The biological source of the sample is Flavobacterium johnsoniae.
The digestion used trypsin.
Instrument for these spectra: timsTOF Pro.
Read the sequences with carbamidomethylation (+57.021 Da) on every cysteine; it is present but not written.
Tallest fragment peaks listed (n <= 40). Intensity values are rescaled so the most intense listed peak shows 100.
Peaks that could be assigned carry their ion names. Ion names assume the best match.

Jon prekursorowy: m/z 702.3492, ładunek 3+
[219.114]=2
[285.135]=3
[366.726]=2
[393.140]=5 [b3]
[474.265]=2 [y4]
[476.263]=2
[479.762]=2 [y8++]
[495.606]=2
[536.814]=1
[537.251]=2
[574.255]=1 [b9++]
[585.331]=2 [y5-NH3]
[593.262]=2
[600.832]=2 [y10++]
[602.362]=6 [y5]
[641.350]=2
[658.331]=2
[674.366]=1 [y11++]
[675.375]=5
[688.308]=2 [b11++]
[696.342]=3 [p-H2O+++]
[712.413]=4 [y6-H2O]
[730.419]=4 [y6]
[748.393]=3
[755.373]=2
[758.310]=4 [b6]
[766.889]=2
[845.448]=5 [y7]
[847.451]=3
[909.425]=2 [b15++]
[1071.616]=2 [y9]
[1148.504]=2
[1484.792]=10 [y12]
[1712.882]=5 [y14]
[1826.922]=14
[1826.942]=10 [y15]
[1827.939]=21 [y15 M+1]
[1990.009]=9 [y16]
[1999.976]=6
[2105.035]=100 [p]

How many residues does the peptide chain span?
17 residues.

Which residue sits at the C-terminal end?
Arginine [R].

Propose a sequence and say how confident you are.
DYNDIHFELIDQKGEIR (secure, 99%)

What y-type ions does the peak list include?
y4, y5, y6, y7, y8, y9, y10, y11, y12, y14, y15 and y16.